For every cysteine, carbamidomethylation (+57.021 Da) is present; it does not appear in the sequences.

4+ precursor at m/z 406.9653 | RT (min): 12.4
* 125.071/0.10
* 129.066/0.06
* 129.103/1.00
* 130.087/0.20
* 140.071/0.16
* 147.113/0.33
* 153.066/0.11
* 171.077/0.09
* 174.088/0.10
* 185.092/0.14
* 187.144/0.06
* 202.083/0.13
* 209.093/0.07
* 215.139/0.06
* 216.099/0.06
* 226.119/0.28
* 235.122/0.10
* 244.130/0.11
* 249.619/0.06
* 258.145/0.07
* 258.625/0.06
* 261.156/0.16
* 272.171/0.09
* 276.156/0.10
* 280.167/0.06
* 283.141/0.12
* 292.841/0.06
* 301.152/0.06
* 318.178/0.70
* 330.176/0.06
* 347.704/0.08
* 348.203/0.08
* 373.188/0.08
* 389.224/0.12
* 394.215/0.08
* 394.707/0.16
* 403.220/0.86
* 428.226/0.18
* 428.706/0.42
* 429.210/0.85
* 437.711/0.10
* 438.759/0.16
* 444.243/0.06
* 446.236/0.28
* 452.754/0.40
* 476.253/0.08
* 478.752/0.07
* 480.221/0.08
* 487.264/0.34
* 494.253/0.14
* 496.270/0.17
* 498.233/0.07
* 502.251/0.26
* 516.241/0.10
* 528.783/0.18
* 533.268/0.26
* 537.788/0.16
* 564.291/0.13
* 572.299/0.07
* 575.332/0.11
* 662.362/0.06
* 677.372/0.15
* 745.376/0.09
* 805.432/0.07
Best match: NSKPHIQVSTSQGNK
Conf.: 99%
Chemical formula: C67H113N23O24 | Intensity explained: 66% | Bonds covered: 12 of 14 | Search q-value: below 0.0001 | Precursor neutral mass: 1623.832 Da | Order not fixed by the main ion series: N1-S2, P4-H5
Fragment assignments: 129.10 [y(1)-H2O], 130.09 [y(1)-NH3], 147.11 [y(1)], 174.09 [a(2)], 202.08 [b(2)], 216.10 [internal SQ], 244.13 [y(2)-NH3], 258.63 [y(5)-NH3++], 261.16 [y(2)], 301.15 [y(3)-NH3], 318.18 [y(3)], 330.18 [b(3)], 348.20 [internal PHI], 394.22 [b(7)-H2O++], 394.71 [b(7)-NH3++], 403.22 [b(7)++], 428.23 [y(4)-H2O], 429.21 [y(4)-NH3], 444.24 [b(8)-NH3++], 446.24 [y(4)], 452.75 [b(8)++], 487.26 [b(9)-H2O++], 496.27 [b(9)++], 516.24 [y(5)-NH3], 533.27 [y(5)], 537.79 [b(10)-H2O++], 564.29 [b(5)], 575.33 [internal PHIQV], 662.36 [internal PHIQVS], 677.37 [b(6)], 805.43 [b(7)]

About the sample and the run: Organism of origin: Nezara viridula. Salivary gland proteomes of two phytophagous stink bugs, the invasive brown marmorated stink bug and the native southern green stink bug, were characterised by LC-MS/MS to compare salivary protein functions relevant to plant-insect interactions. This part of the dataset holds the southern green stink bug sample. Experimental condition: material: salivary glands; sex and stage: mature female; extract: soluble protein extract, trypsin digest. Digestion protease: trypsin. Instrument of acquisition: Q Exactive Plus.